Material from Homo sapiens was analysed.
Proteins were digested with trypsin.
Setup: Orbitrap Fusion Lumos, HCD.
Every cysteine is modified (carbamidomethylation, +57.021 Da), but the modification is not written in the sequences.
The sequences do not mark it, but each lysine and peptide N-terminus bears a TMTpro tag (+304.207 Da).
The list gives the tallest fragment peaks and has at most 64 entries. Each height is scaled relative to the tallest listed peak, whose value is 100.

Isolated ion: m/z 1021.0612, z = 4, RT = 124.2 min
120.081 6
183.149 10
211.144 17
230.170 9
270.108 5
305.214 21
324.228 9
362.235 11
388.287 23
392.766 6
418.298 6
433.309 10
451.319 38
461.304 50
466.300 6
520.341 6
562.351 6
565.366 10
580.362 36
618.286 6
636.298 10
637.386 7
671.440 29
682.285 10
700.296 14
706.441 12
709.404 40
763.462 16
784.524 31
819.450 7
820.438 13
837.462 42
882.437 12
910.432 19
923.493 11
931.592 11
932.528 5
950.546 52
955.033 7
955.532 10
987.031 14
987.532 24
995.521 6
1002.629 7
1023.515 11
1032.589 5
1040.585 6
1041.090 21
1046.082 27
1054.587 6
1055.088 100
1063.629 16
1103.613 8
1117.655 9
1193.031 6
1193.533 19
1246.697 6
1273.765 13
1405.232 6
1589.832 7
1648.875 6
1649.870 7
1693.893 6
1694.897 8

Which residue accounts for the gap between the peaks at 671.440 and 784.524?
Delta = 113.084; match: leucine or isoleucine (L/I) (residue mass 113.084).

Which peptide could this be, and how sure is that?
GVPIIFADELDDSKPPPSSSM[+15.9949]PLILQEEK (confidence 99%)

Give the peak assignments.
1055.088	b14++
950.546	y5
461.304	b2
837.462	y4
709.404	y3
451.319	y1
580.362	y2
784.524	b5
671.440	b4
1046.082	b14-H2O++
987.532	y15++ isotope
305.214	cleaved tag
211.144	int. PI
1063.629	y6
987.031	y15++
1273.765	y8
820.438	y4-NH3
931.592	b6
362.235	b1
183.149	int. PI-CO
433.309	a2
955.532	y15-CH4SO++ isotope
565.366	int. PLILQ
324.228	int. PII
1117.655	b8
1103.613	b15++
819.450	y4-H2O
1002.629	b7
955.033	y15-CH4SO++
1589.832	b12
637.386	y8++
562.351	y2-H2O
120.081	imm(F)
520.341	int. SK
1246.697	b9
932.528	y5-H2O

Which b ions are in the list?
b1, b2, b4, b5, b6, b7, b8, b9, b12, b14 and b15.

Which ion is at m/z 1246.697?
m/z 1246.697 is due to b9, that is, the first 9 residues (GVPIIFADE), charge 1+.

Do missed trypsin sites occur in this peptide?
Zero.